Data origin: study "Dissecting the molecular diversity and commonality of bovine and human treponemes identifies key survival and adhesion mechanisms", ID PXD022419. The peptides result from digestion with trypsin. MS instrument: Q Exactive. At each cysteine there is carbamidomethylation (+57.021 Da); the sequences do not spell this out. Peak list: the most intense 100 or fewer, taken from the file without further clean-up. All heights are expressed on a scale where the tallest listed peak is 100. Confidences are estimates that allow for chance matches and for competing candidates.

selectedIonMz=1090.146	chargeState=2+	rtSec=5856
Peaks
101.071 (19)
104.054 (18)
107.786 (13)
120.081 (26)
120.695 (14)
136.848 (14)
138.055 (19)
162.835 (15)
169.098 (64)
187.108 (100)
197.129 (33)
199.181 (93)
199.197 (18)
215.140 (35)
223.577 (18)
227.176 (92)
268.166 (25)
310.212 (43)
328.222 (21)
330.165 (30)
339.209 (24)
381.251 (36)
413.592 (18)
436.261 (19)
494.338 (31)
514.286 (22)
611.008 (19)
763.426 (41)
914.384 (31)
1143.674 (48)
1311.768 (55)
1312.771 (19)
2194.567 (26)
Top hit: LLITLDAQPAPAVILENFIK
Posterior probability: 0.55
Next best: something else (0.45)
Identified fragments:
| m/z | ion |
|---|---|
| 101.071 | Q immonium |
| 120.081 | F immonium |
| 199.181 | a2 |
| 227.176 | b2 |
| 268.166 | int PAV |
| 310.212 | int LIT-H2O |
| 328.222 | int LIT |
| 330.165 | int TLD |
| 381.251 | int PAVI |
| 763.426 | y6 |
| 1143.674 | y10 |
| 1311.768 | y12 |
| 1312.771 | y12 iso1 |